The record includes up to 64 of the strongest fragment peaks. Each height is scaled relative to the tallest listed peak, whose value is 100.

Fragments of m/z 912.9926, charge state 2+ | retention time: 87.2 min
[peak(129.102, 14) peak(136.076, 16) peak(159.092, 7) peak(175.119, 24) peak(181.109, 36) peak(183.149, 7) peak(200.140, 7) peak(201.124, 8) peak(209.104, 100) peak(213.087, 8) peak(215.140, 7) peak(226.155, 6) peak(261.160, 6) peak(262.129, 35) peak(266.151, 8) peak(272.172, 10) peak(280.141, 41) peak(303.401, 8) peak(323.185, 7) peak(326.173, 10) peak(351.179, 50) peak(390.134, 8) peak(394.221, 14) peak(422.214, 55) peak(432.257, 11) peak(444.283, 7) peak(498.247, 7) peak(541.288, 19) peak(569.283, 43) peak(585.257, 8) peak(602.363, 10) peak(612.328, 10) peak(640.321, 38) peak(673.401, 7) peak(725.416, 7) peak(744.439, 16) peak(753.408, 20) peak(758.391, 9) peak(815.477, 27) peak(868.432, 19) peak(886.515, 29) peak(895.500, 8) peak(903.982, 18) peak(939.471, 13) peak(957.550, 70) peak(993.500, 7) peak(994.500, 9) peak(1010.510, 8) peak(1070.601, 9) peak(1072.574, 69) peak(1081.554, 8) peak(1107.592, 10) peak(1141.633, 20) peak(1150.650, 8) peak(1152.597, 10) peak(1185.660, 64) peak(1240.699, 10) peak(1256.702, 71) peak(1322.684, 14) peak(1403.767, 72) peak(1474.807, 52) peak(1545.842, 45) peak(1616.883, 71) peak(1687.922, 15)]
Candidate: HAAAAFALDAAAAAAVGLSR, near certain, 99%
Modified residues: none | Molecular formula: C80H129N25O24 | Calculated mass: 1823.9642 Da | Precursor mass error: +3.5 ppm | Matched intensity: 82% | Cleavages seen: 16 of 19 | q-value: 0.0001 | Organism: Homo sapiens | Residues the ladder does not order: A15-V16, G17-S19
Explained peaks:
[peak(129.102, 14)[?] peak(136.076, 16)[?] peak(159.092, 7)[?] peak(175.119, 24)[y1] peak(181.109, 36)[a2] peak(183.149, 7)[?] peak(200.140, 7)[?] peak(201.124, 8)[internal LS] peak(209.104, 100)[b2] peak(213.087, 8)[?] peak(215.140, 7)[?] peak(226.155, 6)[?] peak(261.160, 6)[?] peak(262.129, 35)[b3-H2O] peak(266.151, 8)[?] peak(272.172, 10)[?] peak(280.141, 41)[b3] peak(303.401, 8)[?] peak(323.185, 7)[a4] peak(326.173, 10)[?] peak(351.179, 50)[b4] peak(390.134, 8)[?] peak(394.221, 14)[a5] peak(422.214, 55)[b5] peak(432.257, 11)[y4] peak(444.283, 7)[?] peak(498.247, 7)[?] peak(541.288, 19)[a6] peak(569.283, 43)[b6] peak(585.257, 8)[?] peak(602.363, 10)[y6] peak(612.328, 10)[a7] peak(640.321, 38)[b7] peak(673.401, 7)[y7] peak(725.416, 7)[a8] peak(744.439, 16)[y8] peak(753.408, 20)[b8] peak(758.391, 9)[?] peak(815.477, 27)[y9] peak(868.432, 19)[b9] peak(886.515, 29)[y10] peak(895.500, 8)[?] peak(903.982, 18)[precursor-H2O++] peak(939.471, 13)[b10] peak(957.550, 70)[y11] peak(993.500, 7)[?] peak(994.500, 9)[?] peak(1010.510, 8)[b11] peak(1070.601, 9)[?] peak(1072.574, 69)[y12] peak(1081.554, 8)[b12] peak(1107.592, 10)[?] peak(1141.633, 20)[?] peak(1150.650, 8)[?] peak(1152.597, 10)[?] peak(1185.660, 64)[y13] peak(1240.699, 10)[?] peak(1256.702, 71)[y14] peak(1322.684, 14)[?] peak(1403.767, 72)[y15] peak(1474.807, 52)[y16] peak(1545.842, 45)[y17] peak(1616.883, 71)[y18] peak(1687.922, 15)[y19]]

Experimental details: Sample species: Homo sapiens. Digestion was done with trypsin. The measurements used Q Exactive HF as the mass spectrometer and HCD for fragmentation.